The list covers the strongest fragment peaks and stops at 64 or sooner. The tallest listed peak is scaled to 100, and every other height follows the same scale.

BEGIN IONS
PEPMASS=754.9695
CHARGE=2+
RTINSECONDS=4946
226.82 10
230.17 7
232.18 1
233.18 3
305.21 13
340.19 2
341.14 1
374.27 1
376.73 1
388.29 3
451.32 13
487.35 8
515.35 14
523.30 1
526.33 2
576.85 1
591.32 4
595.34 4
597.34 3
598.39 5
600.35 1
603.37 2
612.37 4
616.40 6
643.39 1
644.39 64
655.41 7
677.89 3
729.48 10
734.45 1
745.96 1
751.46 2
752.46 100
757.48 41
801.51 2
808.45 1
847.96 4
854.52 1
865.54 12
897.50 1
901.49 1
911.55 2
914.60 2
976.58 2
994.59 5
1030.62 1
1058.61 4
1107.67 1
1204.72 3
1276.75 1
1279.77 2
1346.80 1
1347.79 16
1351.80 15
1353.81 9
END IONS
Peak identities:
ion	m/z
cleaved tag	305.21
internal EIP	340.19
a1	374.27
y4++	376.73
y1	451.32
a2	487.35
b2	515.35
y2	598.39
a3	616.40
b3	644.39
y3	655.41
a4	729.48
y4-H2O	734.45
p-H2O++	745.96
y4	752.46
b4	757.48
b5	854.52
y5	865.54
b6	911.55
y6-H2O	976.58
y6	994.59
a7	1030.62
b7	1058.61
y7	1107.67
What it could be:
- (+304.21)-PIEIPGFK(+304.21) (99%)
PTMs: a TMTpro tag on the N-terminus and a TMTpro tag on K8
Molecular formula: C60[13C]14H119N11[15N]4O17
Species: Bdellovibrio bacteriovorus
Neutral mass: 1507.924 Da
Stretches of unproven order: none

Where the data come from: The proteins were cleaved with trypsin. For these measurements the instrument was Orbitrap Fusion Lumos.